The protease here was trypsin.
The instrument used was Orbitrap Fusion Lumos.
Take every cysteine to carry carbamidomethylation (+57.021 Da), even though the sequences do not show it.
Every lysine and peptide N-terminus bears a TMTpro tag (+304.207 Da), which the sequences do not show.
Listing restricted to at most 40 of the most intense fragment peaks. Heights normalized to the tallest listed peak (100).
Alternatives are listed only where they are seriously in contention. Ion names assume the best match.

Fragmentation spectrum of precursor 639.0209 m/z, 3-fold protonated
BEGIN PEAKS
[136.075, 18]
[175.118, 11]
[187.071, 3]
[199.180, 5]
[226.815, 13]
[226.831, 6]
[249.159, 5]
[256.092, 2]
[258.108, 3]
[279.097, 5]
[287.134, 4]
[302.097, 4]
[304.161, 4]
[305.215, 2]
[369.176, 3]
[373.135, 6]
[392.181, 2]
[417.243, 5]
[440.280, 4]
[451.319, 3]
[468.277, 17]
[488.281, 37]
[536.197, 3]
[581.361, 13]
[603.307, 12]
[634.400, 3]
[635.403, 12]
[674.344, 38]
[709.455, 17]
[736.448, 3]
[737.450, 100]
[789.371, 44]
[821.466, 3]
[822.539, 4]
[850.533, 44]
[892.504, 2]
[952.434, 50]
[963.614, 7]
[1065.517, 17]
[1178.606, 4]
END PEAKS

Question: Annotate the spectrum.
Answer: 175.118: y1 | 304.161: y2 | 417.243: y3 | 488.281: y4 | 603.307: y5 | 674.344: y6 | 789.371: y7 | 952.434: y8 | 1065.517: y9 | 1178.606: y10 | 468.277: b1 | 581.361: b2 | 737.450: b4 | 850.533: b5 | 963.614: b6 | 287.134: y2-NH3 | 440.280: a1 | 709.455: a4 | 822.539: a5 | 187.071: internal DA | 258.108: internal ADA | 279.097: internal YD | 302.097: internal DAD | 373.135: internal DADA | 392.181: internal LYD | 136.075: immonium Y | 305.215: cleaved tag

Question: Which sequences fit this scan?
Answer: YLGVLLYDADAIER 0.99

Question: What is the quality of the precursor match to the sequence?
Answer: From the calculated m/z, 639.0214, an error of -0.8 ppm follows.